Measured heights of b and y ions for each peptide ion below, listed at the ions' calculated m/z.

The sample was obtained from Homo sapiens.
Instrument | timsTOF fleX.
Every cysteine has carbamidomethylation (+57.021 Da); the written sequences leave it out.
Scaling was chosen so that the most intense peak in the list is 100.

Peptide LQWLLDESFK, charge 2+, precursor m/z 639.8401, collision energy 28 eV
> 625.283 65 y5
> 654.397 24 b5
> 738.367 64 y6
> 851.451 72 y7
> 985.499 57 b8
> 1037.530 100 y8

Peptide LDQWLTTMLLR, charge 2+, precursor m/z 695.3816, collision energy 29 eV
> 357.177 82 b3
> 401.287 50 y3
> 532.328 94 y4
> 543.256 59 b4
> 633.375 31 y5
> 656.340 64 b5
> 734.423 100 y6
> 757.388 22 b6
> 847.507 56 y7
> 989.476 19 b8
> 1033.586 71 y8
> 1102.560 56 b9
> 1161.645 47 y9
> 1215.644 10 b10
> 1276.672 69 y10

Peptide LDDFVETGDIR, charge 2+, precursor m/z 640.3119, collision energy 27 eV
> 460.251 61 y4
> 491.214 56 b4
> 561.299 45 y5
> 590.282 72 b5
> 690.342 100 y6
> 719.325 81 b6
> 789.410 31 y7
> 936.479 40 y8

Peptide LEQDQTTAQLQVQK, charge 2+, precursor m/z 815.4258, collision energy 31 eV
> 275.171 26 y2
> 374.240 61 y3
> 486.219 38 b4
> 502.298 38 y4
> 614.278 39 b5
> 615.382 44 y5
> 715.326 41 b6
> 743.441 86 y6
> 814.478 70 y7
> 816.373 25 b7
> 887.411 44 b8
> 915.526 40 y8
> 1015.469 47 b9
> 1016.573 100 y9
> 1128.553 44 b10
> 1144.632 7 y10
> 1256.612 31 b11
> 1259.659 28 y11
> 1355.680 23 b12

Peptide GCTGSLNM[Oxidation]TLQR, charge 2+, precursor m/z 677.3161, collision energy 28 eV
> 303.178 45 y2
> 416.262 100 y3
> 463.161 79 b5
> 517.309 68 y4
> 576.245 59 b6
> 690.288 73 b7
> 778.388 94 y6
> 891.472 91 y7
> 978.504 32 y8
> 1035.525 77 y9
> 1136.573 45 y10
> 1179.513 15 b11

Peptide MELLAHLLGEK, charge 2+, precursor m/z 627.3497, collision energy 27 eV
> 261.090 100 b2
> 374.174 46 b3
> 446.261 87 y4
> 558.296 58 b5
> 559.345 43 y5
> 695.354 55 b6
> 696.404 77 y6
> 767.441 53 y7
> 880.525 27 y8
> 921.523 45 b8
> 978.544 44 b9
> 993.609 69 y9
> 1122.652 19 y10

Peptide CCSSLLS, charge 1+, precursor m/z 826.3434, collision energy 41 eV
> 408.101 41 b3
> 495.133 42 b4
> 506.282 34 y5
> 608.217 69 b5
> 666.313 44 y6
> 721.301 100 b6